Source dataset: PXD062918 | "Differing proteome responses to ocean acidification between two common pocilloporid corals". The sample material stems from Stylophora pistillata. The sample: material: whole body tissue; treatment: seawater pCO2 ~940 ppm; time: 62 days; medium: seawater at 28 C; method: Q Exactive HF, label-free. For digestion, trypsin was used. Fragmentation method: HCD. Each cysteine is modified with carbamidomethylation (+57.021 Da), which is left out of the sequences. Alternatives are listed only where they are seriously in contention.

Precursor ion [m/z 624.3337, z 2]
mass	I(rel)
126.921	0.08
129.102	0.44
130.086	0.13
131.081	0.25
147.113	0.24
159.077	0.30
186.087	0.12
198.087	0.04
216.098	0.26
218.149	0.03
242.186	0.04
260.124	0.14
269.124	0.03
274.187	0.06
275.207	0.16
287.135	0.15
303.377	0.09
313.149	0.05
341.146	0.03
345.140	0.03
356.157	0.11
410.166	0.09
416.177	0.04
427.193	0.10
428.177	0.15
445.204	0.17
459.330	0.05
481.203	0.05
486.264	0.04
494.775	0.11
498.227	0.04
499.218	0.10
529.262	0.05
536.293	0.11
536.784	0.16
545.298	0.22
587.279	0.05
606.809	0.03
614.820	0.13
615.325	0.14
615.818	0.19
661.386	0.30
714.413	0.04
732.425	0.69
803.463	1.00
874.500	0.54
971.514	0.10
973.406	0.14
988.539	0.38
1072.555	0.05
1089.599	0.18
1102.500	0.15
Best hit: SATNAAASDALKK (0.99)
Formula: C51H90N16O20
Precursor mass error: +0.9 ppm
Bond coverage: 9 of 12
Protein: Talin-1 (TLN1, A0A2B4RDD9)
Protein positions: 922-934
Neutral mass: 1246.653 Da
Stretches of unproven order: S1-A2, S8-D9, A10-L11
Fragment assignments:
  129.10 y1-H2O+
  130.09 y1-NH3+
  131.08 a2+
  147.11 y1+
  159.08 b2+
  186.09 internal-NA
  198.09 internal-TN-H2O
  216.10 internal-TN
  242.19 internal-LK
  260.12 b3+
  269.12 internal-ATN-H2O
  275.21 y2+
  287.14 internal-ATN
  345.14 internal-AASD
  356.16 b4-H2O+
  427.19 b5-H2O+
  428.18 b5-NH3+
  445.20 b5+
  459.33 y4+
  486.26 y10-NH3++
  494.78 y10++
  498.23 b6-H2O+
  499.22 b6-NH3+
  536.29 y11-H2O++
  536.78 y11-NH3++
  545.30 y11++
  587.28 b7+
  615.33 precursor-H2O++
  615.82 precursor-NH3++
  661.39 y6+
  714.41 y7-H2O+
  732.43 y7+
  803.46 y8+
  874.50 y9+
  971.51 y10-NH3+
  988.54 y10+
  1072.56 y11-NH3+
  1089.60 y11+